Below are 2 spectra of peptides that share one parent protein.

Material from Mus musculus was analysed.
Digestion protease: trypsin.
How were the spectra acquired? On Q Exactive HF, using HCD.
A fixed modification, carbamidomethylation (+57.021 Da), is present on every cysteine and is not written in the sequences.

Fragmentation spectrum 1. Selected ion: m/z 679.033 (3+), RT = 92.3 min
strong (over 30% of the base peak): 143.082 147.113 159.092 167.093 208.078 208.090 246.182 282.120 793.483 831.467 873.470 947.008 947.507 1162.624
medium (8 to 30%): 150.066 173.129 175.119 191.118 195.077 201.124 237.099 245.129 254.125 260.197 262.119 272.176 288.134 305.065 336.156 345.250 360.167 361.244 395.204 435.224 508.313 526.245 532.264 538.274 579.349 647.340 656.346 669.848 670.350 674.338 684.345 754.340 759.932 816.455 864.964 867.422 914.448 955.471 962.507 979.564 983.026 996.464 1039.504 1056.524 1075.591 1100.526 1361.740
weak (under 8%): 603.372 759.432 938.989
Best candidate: AAFNNRPPSTWLTAYVVK
Confidence in the match: 99%
Interpreted peaks: 143.082 = b2; 147.113 = y1; 159.092 = W immonium; 173.129 = y3(2+); 246.182 = y2; 336.156 = int TAY; 345.250 = y3; 435.224 = int TAYV; 508.313 = y4; 532.264 = int FNNR; 579.349 = y5; 674.338 = b6; 759.432 = y13(2+); 759.932 = y13(2+) iso1; 793.483 = y7; 816.455 = y14(2+); 864.964 = y15-NH3(2+); 873.470 = y15(2+); 947.008 = y16(2+); 947.507 = y16(2+) iso1; 955.471 = b9; 979.564 = y8; 1039.504 = b10-NH3; 1056.524 = b10; 1361.740 = y12

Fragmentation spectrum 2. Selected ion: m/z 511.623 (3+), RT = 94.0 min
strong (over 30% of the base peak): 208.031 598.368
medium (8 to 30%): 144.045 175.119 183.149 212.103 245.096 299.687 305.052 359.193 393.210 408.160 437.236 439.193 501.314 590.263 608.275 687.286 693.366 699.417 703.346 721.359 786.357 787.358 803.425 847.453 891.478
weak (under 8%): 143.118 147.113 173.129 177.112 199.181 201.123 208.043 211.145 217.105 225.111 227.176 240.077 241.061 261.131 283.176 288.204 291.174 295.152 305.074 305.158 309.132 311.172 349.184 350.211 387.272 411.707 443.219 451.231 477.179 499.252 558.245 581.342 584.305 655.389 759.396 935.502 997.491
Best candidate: IPM(+15.99)YSIITPNVLR
Confidence in the match: 98%
Interpreted peaks: 175.119 = y1; 183.149 = a2; 211.145 = b2; 288.204 = y2; 291.174 = y5-NH3(2+); 299.687 = y5(2+); 311.172 = int PNV; 350.211 = y6(2+); 387.272 = y3; 408.160 = int PM(+15.99)Y; 501.314 = y4; 581.342 = y5-NH3; 590.263 = b5-H2O; 598.368 = y5; 608.275 = b5; 693.366 = a6; 699.417 = y6; 703.346 = b6-H2O; 721.359 = b6

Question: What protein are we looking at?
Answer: Complement C3 (C3, P01027).